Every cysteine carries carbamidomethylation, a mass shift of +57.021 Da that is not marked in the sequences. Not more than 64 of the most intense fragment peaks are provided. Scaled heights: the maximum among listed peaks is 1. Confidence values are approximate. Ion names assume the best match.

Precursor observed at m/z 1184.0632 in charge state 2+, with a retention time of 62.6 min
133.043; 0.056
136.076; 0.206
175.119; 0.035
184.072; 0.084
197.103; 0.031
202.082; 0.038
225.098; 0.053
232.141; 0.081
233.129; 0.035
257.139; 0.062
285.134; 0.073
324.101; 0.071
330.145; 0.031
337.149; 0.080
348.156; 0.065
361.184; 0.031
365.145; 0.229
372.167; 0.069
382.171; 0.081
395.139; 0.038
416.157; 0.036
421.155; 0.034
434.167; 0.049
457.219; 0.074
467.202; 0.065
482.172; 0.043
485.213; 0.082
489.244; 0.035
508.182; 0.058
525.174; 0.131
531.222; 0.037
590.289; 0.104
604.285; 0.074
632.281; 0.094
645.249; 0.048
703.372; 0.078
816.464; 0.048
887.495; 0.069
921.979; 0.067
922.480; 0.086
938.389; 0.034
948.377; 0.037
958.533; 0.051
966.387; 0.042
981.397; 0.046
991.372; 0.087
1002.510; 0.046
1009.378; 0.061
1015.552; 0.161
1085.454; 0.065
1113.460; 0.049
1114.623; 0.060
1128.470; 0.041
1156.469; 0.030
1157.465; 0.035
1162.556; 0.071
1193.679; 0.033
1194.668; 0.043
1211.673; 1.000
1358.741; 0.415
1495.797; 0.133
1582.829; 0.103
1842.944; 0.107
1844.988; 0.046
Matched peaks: 175.119 y_1 +R, 232.141 y_2 +G, 361.184 y_3 +E, 489.244 y_4 +Q, 590.289 y_5 +T, 703.372 y_6 +L, 816.464 y_7 +L, 887.495 y_8 +A, 958.533 y_9 +A, 1015.552 y_10 +G, 1114.623 y_11 +V, 1211.673 y_12 +P, 1358.741 y_13 +F, 1495.797 y_14 +H, 1582.829 y_15 +S, 1842.944 y_17 +PY, 921.979 y_17 2+, 202.082 b_2 +(+43.01)-SA, 365.145 b_3 +Y, 525.174 b_4 +C, 1009.378 b_8, 184.072 b_2-H2O, 991.372 b_8-H2O, 337.149 a_3, 197.103 SH-CO internal, 225.098 SH internal, 257.139 HF-CO internal, 285.134 HF internal, 324.101 YC internal, 330.145 PYS-H2O internal, 348.156 PYS internal, 372.167 SHF internal, 395.139 AYC internal, 421.155 YCP internal, 485.213 PYSH internal, 508.182 CPYS internal, 632.281 PYSHF internal, 133.043 imm C(cam), 136.076 imm Y, 922.480 y_17 2+ isotope
First choice: (+43.01)-SAYCPYSHFPVGAALLTQEGR (0.99)
Calculated mass: 2366.1114 Da; Precursor mass error: +0.2 ppm; Share of listed intensity explained: 79%; Cleavages seen: 18 of 20; Observed mass: 2366.112 Da; Order not fixed by the main ion series: S1-A2, P5-Y6

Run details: Organism of origin: Homo sapiens. Recorded for this sample: clinical group: histologically normal; time: adult; material: monocytes; extract: basic reversed-phase peptide fractionation; method: basic reversed-phase fractionation, LTQ Orbitrap Elite; fraction: 03. Peptides were generated by digestion with trypsin. The spectra were recorded with HCD fragmentation.